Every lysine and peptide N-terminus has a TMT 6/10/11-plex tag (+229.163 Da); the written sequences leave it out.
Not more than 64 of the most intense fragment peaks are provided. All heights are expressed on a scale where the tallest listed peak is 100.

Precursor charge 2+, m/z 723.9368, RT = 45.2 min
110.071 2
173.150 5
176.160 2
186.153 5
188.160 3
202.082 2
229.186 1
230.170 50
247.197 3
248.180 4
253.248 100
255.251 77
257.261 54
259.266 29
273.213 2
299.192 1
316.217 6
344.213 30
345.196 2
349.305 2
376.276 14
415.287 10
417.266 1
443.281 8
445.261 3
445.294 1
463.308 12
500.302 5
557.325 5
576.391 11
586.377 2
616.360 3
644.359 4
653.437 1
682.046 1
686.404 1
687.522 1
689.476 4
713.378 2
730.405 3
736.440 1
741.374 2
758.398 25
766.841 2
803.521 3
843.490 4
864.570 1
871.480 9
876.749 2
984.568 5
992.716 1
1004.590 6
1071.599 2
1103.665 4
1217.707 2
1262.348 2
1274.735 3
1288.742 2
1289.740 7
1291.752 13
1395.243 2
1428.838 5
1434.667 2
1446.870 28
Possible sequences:
  NVGGSNILSK (confidence 0.99)
Modifications: only the fixed ones | Chemical formula: C57[13C]8H113N15[15N]2O19 | Theoretical neutral mass: 1445.8608 Da | Explained intensity: 42% | Cleavages seen: 9 of 9 | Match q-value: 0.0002 | Source protein: Phospholipase D (KIW84_058313, A0A9D4X3I6) | Protein's organism: Pisum sativum | Measured neutral mass: 1445.859 Da
Interpreted peaks: [(202.082, "int. GGS"), (230.170, "whole tag"), (316.217, "a1"), (344.213, "b1"), (376.276, "y1"), (415.287, "a2"), (443.281, "b2"), (445.294, "y2-H2O"), (463.308, "y2"), (500.302, "b3"), (557.325, "b4"), (576.391, "y3"), (616.360, "a5"), (644.359, "b5"), (689.476, "y4"), (730.405, "a6"), (741.374, "b6-NH3"), (758.398, "b6"), (803.521, "y5"), (843.490, "a7"), (871.480, "b7"), (984.568, "b8"), (1004.590, "y8"), (1071.599, "b9"), (1103.665, "y9"), (1446.870, "prec")]

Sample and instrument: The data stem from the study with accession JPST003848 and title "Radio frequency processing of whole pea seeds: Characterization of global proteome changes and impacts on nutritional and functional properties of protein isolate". The sample under study is from Lathyrus oleraceus subsp. oleraceus. Recorded for this sample: material: seed protein isolate. Proteolysis: trypsin. The instrument used was Q Exactive.